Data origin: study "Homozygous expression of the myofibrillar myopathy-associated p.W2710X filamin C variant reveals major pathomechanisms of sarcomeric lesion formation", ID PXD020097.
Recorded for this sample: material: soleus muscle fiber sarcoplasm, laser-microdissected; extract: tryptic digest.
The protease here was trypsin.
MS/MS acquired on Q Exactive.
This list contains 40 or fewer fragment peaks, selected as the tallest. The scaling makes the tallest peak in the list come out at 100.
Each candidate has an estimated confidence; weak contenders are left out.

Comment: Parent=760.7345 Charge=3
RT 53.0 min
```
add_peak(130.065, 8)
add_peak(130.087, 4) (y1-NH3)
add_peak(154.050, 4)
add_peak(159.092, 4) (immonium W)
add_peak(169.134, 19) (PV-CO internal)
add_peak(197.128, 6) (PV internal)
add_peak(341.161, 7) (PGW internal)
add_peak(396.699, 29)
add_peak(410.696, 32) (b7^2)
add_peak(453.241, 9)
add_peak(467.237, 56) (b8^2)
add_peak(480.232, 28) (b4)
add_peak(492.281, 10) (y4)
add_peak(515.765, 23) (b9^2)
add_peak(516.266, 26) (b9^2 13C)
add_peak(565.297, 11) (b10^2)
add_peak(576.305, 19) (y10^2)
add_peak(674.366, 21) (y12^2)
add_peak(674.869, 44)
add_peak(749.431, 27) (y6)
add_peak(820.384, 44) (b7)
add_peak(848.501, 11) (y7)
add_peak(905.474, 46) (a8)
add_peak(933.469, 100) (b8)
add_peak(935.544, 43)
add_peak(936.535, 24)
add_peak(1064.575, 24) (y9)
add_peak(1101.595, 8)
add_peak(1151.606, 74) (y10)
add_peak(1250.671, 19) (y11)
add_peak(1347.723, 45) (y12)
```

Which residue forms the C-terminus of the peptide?
K = lysine.

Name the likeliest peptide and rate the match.
#1 DAHRPGWLPVSESVTRPTFK [99%]

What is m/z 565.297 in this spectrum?
m/z 565.297: b10^2, the first 10 residues (DAHRPGWLPV), charge 2+.

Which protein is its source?
Titin (Ttn, A2ASS6), residues 31662 to 31681.

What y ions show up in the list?
y4, y6, y7, y9, y10, y11 and y12.